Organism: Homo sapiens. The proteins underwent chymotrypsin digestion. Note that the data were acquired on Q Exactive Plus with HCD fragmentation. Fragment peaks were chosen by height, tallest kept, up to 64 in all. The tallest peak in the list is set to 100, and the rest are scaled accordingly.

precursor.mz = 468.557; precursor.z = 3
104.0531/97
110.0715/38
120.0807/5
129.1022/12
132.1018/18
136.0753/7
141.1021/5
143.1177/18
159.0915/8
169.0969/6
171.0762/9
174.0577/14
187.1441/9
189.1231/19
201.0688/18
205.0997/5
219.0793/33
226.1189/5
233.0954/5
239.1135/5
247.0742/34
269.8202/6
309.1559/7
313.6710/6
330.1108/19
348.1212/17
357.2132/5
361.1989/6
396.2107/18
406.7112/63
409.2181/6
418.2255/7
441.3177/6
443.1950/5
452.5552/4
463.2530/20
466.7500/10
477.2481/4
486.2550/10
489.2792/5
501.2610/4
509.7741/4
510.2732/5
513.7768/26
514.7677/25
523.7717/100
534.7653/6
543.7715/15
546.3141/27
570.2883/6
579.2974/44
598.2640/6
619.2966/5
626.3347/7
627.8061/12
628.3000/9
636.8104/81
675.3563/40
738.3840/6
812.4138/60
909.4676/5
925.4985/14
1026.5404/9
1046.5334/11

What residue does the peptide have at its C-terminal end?
Tryptophan (W)

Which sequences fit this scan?
MDMTIHEGKRW
Match probability: 99%

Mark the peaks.
imm M 104.0531
imm H 110.0715
imm W 159.0915
y1 205.0997
a2 219.0793
MT internal 233.0954
b2 247.0742
DMT-H2O internal 330.1108
DMT internal 348.1212
y2 361.1989
y6²⁺ 406.7112
y7²⁺ 463.2530
y8²⁺ 513.7768
y4 546.3141
y9-H2O²⁺ 570.2883
y9²⁺ 579.2974
y10-H2O²⁺ 627.8061
y10-NH3²⁺ 628.3000
y10²⁺ 636.8104
y5 675.3563
y6 812.4138
y7 925.4985
y8 1026.5404